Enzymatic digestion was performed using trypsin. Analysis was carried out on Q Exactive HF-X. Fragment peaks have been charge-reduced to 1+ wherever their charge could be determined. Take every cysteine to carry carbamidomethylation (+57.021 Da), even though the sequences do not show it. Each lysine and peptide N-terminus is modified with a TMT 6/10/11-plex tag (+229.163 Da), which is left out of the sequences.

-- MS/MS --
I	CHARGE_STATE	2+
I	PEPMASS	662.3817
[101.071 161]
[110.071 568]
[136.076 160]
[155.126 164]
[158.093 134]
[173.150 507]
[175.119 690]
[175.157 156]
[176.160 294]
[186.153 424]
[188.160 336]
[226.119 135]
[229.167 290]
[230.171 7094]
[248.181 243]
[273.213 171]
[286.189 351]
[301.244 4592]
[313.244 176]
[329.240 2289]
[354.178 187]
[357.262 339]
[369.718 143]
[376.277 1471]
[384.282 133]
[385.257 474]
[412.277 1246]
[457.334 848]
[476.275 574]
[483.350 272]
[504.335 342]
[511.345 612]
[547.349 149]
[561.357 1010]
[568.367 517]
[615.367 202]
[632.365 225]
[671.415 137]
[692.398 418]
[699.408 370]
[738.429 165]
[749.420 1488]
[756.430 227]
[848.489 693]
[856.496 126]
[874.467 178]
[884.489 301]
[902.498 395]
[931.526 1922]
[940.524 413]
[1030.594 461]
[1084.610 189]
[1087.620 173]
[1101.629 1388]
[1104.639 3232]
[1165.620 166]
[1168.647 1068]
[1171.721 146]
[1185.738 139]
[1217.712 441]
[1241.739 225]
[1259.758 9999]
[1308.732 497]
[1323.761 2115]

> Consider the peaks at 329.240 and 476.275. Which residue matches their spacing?
Gap of 147.035 observed, consistent with residue mass 147.035 for methionine (M) with oxidation.

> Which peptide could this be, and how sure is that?
VM[Oxidation]VGMGQK (near certain, 99%)

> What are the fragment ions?
imm(Q) = 101.071 | tag ion = 230.171 | a1 = 301.244 | b1 = 329.240 | y1 = 376.277 | b2-CH4SO = 412.277 | b2 = 476.275 | y2 = 504.335 | b3-CH4SO = 511.345 | a3 = 547.349 | y3 = 561.357 | b4-CH4SO = 568.367 | b4 = 632.365 | y4 = 692.398 | b5-CH4SO = 699.408 | y5 = 749.420 | b6-CH4SO = 756.430 | y6 = 848.489 | b7-CH4SO = 884.489 | y7-CH4SO = 931.526 | precursor = 1323.761

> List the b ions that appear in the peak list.
b1, b2 and b4.

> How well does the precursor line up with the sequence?
We calculate m/z 662.3801, so the error is +2.4 ppm.